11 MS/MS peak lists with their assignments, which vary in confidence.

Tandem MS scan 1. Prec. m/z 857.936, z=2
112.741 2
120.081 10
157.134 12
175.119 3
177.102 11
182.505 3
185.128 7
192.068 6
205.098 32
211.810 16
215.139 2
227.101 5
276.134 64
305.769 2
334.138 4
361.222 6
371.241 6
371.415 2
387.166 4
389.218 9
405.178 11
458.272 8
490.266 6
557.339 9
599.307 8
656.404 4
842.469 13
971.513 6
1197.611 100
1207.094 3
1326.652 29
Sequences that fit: {"GFAIEPEEGEVVSPVR": 0.99}
Mods: none | Molecular formula: C76H119N19O26 | Share of listed intensity explained: 84% | Protein match: PTS system beta-glucoside-specific EIIBCA component (bglP, P40739)
Interpreted peaks: 120.08 imm(F); 157.13 int. AI-CO; 175.12 y1; 177.10 a2; 185.13 int. AI; 205.10 b2; 227.10 int. EP; 276.13 b3; 361.22 a4; 371.24 y3; 389.22 b4; 458.27 y4; 557.34 y5; 599.31 y11^2; 656.40 y6; 842.47 y8; 971.51 y9; 1197.61 y11; 1326.65 y12

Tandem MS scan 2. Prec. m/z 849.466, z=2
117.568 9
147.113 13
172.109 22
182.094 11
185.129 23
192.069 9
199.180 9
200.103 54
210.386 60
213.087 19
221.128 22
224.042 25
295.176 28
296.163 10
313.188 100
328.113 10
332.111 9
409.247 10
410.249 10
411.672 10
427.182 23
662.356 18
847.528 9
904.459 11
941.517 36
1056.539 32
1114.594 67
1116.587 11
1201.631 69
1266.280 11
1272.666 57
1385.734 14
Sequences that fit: {"QALLASPINQC[+71.0371]LVEK": 0.90}
Protein match: Carbamoyl phosphate synthase arginine-specific large chain (carB, P18185)
Interpreted peaks: 147.11 y1; 172.11 a2; 182.09 b2-H2O; 185.13 int. AL; 200.10 b2; 295.18 b3-H2O; 296.16 b3-NH3; 313.19 b3; 409.25 b4-NH3; 662.36 y5; 904.46 y7; 1114.59 y9; 1201.63 y10; 1272.67 y11

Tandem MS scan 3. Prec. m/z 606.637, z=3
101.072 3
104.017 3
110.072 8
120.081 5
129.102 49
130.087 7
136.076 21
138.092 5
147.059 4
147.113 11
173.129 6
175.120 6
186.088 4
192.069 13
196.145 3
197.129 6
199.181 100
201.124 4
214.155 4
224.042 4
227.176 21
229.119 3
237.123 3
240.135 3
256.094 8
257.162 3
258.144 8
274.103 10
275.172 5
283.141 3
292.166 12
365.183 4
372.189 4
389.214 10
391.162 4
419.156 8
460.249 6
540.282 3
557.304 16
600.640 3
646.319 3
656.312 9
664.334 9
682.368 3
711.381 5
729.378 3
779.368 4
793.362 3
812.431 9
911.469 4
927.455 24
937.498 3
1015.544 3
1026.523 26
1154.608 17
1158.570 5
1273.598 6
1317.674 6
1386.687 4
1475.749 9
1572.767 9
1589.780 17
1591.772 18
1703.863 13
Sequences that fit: {"QLGTTYLTFHGAEHSR": 0.90}
Mods: none | Molecular formula: C80H120N24O25 | Share of listed intensity explained: 13% | Protein match: Uncharacterized protein YwfO (ywfO, P39651)
Interpreted peaks: 101.07 a1; 110.07 imm(H); 120.08 imm(F); 136.08 imm(Y); 175.12 y1; 214.16 a2; 600.64 p-H2O^3; 646.32 b6-H2O; 656.31 y6; 664.33 b6; 793.36 y7; 1273.60 b12-NH3

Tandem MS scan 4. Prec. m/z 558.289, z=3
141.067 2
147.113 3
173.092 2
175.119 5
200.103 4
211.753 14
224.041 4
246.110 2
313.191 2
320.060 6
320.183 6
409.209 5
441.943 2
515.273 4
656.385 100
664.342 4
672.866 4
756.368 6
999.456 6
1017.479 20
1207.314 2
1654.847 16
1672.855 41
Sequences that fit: {"EAQGVNRFDPVRER": 0.60, "other": 0.40}
Interpreted peaks: 173.09 a2; 175.12 y1; 200.10 int. AQ; 320.18 y5-NH3^2; 515.27 y13^3; 656.39 y5; 664.34 y11-NH3^2; 672.87 y11^2; 999.46 b9-H2O; 1017.48 b9; 1672.86 p

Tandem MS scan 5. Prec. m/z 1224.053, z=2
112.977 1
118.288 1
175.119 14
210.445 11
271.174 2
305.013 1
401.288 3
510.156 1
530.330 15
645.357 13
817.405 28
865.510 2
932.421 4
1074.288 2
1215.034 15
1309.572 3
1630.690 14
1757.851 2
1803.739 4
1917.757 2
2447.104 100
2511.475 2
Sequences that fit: {"EFEREGYNITFEDGDDEILR": 0.90}
Mods: none | Molecular formula: C106H155N27O40 | Share of listed intensity explained: 89% | Protein match: Aryl-phospho-beta-D-glucosidase BglA (bglA, P42973)
Interpreted peaks: 175.12 y1; 271.17 y2-NH3; 401.29 y3; 530.33 y4; 645.36 y5; 817.41 y7; 932.42 y8; 1215.03 p-H2O^2; 1309.57 y11; 1630.69 b13; 1917.76 b16; 2447.10 p

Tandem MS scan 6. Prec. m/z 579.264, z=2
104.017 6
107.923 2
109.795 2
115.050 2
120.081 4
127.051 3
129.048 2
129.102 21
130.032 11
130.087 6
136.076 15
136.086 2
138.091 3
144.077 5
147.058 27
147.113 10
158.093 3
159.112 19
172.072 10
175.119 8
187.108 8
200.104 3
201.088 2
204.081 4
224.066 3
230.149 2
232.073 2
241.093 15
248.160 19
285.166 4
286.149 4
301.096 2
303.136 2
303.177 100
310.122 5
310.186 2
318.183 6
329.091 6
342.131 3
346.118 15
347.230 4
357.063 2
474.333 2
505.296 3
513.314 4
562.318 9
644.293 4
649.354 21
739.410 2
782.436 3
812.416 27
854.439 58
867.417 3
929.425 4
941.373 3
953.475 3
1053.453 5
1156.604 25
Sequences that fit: {"NGC[+71.0371]YSGSAVTK": 0.90}
Protein match: Sucrose-6-phosphate hydrolase (sacA, P07819)
Interpreted peaks: 129.10 y1-H2O; 130.09 y1-NH3; 136.08 imm(Y); 144.08 a2; 147.11 y1; 172.07 b2; 230.15 y2-H2O; 248.16 y2; 329.09 b3-NH3; 346.12 b3; 347.23 y3; 505.30 y5; 562.32 y6; 649.35 y7; 812.42 y8

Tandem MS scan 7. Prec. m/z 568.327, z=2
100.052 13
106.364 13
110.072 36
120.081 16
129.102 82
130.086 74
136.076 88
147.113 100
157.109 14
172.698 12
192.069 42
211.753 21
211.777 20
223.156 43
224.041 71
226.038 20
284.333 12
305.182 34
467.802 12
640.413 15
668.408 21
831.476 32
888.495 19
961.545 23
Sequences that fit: {"RPTLSLYGTK": 0.90}
Mods: none | Molecular formula: C51H86N14O15 | Share of listed intensity explained: 56% | Protein match: Type II restriction enzyme BsuMI component YdjA (ydjA, O34303)
Interpreted peaks: 129.10 y1-H2O; 130.09 y1-NH3; 136.08 imm(Y); 147.11 y1; 305.18 y3; 640.41 a6; 668.41 b6; 831.48 b7; 888.50 b8

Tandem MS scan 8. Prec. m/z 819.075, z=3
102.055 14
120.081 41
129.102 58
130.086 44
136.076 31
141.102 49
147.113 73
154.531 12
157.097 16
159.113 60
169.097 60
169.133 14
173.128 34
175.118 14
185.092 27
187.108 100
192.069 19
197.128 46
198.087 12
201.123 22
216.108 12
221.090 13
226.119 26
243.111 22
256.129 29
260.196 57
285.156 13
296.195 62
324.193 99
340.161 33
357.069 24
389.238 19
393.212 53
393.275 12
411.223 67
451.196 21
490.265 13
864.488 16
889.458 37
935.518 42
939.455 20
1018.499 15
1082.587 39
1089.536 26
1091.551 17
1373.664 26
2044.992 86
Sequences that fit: {"[-17.0265]-QLVSPAGNQGFGLNAEEENKEIK": 0.90}
Mods: cyclisation to pyroglutamate on the N-terminus | Molecular formula: C106H167N29O38 | Share of listed intensity explained: 76% | Protein match: Aconitate hydratase A (citB, P09339)
Interpreted peaks: 102.06 imm(E); 120.08 imm(F); 129.10 y1-H2O; 130.09 y1-NH3; 141.10 int. PA-CO; 147.11 y1; 157.10 int. SP-CO; 159.11 int. VS-CO; 169.10 int. PA; 185.09 int. SP; 187.11 int. VS; 197.13 a2; 226.12 int. PAG; 256.13 int. SPA; 260.20 y2; 285.16 int. GLN; 296.20 a3; 324.19 b3; 340.16 int. PAGN; 389.24 y3; 393.21 b4-H2O; 411.22 b4; 490.27 b5-H2O; 889.46 y7; 1018.50 y8; 1089.54 y9; 1373.66 y12; 2044.99 y19

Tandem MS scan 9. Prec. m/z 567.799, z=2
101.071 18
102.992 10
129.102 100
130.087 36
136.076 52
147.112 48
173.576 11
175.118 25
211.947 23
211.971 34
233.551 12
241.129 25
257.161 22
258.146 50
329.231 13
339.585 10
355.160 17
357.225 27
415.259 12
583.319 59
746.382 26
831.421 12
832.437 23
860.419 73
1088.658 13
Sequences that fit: {"TRVPEYNQK": 0.99}
Mods: none | Molecular formula: C49H79N15O16 | Share of listed intensity explained: 73% | Protein match: Putative sigma L-dependent transcriptional regulator YqiR (yqiR, P54529)
Interpreted peaks: 101.07 imm(Q); 129.10 y1-H2O; 130.09 y1-NH3; 136.08 imm(Y); 147.11 y1; 241.13 b2-NH3; 257.16 y2-H2O; 258.15 y2-NH3; 329.23 a3; 357.23 b3; 583.32 b5; 746.38 b6; 860.42 b7

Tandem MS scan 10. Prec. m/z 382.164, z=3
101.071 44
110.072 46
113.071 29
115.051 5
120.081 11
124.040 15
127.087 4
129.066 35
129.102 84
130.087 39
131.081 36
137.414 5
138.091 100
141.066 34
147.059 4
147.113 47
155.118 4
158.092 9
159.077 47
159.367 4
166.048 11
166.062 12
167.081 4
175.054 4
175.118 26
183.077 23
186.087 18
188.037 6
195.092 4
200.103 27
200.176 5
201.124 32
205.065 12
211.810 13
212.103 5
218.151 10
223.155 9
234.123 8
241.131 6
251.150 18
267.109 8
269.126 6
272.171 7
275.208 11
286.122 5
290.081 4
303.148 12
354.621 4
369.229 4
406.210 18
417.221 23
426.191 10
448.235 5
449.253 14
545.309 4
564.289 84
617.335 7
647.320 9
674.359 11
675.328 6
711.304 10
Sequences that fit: {"TGAGM[+15.9949]M[+15.9949]DC[+71.0371]KK": 0.90}
Protein match: Elongation factor Ts (tsf, P80700)
Interpreted peaks: 129.10 y1-H2O; 130.09 y1-NH3; 131.08 a2; 141.07 b2-H2O; 147.11 y1; 159.08 b2; 186.09 int. GAG; 212.10 b3-H2O; 269.13 b4-H2O; 275.21 y2; 449.25 y3; 647.32 y5-CH4SO

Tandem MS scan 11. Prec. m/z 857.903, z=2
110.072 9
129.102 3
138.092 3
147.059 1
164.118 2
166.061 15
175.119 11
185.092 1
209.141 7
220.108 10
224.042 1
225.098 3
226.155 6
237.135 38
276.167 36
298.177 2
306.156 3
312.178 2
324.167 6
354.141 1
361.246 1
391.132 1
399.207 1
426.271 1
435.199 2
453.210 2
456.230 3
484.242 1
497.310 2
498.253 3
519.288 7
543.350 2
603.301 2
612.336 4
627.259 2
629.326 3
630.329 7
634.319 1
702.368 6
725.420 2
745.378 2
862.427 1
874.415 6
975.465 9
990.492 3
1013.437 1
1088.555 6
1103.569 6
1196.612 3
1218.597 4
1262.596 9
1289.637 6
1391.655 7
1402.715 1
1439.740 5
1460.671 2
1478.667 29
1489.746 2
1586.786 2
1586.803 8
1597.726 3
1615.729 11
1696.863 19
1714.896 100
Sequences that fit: {"VHSEC[+71.0371]LTGDVFGSHR": 0.90}
Protein match: Riboflavin biosynthesis protein RibBA (ribBA, P17620)
Interpreted peaks: 110.07 imm(H); 175.12 y1; 209.14 a2; 237.14 b2; 306.16 b3-H2O; 312.18 y2; 324.17 b3; 354.14 int. HSE; 391.13 int. SEC[+71.0371]; 399.21 y3; 435.20 b4-H2O; 453.21 b4; 456.23 y4; 603.30 y5; 627.26 b5; 702.37 y6; 874.42 y8; 975.47 y9; 1013.44 b9; 1088.56 y10; 1262.60 y11; 1460.67 y13-H2O; 1478.67 y13; 1597.73 y14-H2O; 1615.73 y14

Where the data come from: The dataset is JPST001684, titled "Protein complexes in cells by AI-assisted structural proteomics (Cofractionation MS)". The specimen is from Bacillus subtilis subsp. subtilis str. 168. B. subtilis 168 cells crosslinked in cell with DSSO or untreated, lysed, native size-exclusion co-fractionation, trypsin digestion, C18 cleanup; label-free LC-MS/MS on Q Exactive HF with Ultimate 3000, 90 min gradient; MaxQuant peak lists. Digest: trypsin.